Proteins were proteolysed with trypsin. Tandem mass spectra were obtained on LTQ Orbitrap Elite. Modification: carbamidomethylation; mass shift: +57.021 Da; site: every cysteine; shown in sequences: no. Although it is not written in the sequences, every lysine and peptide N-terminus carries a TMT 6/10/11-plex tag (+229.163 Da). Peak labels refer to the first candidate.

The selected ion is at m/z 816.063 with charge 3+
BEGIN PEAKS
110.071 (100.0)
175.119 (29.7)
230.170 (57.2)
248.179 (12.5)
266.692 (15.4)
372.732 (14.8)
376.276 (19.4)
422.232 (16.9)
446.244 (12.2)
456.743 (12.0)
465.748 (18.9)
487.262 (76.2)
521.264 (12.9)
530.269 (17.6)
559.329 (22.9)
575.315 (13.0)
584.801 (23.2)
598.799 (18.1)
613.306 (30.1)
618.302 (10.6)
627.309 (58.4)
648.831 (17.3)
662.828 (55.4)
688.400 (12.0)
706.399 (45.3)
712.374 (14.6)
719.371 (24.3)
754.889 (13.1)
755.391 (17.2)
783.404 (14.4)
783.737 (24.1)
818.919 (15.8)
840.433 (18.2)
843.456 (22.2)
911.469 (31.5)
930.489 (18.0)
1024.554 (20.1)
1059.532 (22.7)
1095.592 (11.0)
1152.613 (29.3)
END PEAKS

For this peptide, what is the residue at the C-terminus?
That is arginine (R).

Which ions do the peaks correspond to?
175.12 (y1), 487.26 (y5), 446.24 (b2), 559.33 (b3), 706.40 (b4), 843.46 (b5), 422.23 (b5++), 930.49 (b6), 465.75 (b6++), 1059.53 (b7), 530.27 (b7++), 598.80 (b8++), 627.31 (b9++), 662.83 (b10++), 719.37 (b11++), 754.89 (b12++), 818.92 (b13++), 613.31 (y7-H3PO4), 712.37 (y8-H3PO4), 840.43 (y9-H3PO4), 911.47 (y10-H3PO4), 1024.55 (y11-H3PO4), 1095.59 (y12-H3PO4), 1152.61 (y13-H3PO4), 456.74 (b6-H2O++), 521.26 (b7-H2O++), 618.30 (b9-H2O++), 783.40 (precursor-H3PO4+++), 110.07 (imm H), 230.17 (whole tag), 755.39 (b12++ iso1), 783.74 (precursor-H3PO4+++ iso1)

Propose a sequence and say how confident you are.
ESLFHSEHGALAQVGS(ph)PGASR
Certainty: 99%

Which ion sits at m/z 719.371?
m/z 719.371, ion b11++, the first 11 residues (ESLFHSEHGAL), charge 2+.

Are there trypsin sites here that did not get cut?
No site was missed.

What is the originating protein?
C2 calcium-dependent domain containing 4C (C2cd4c, A0ABK0LDH7), residues 163 to 183.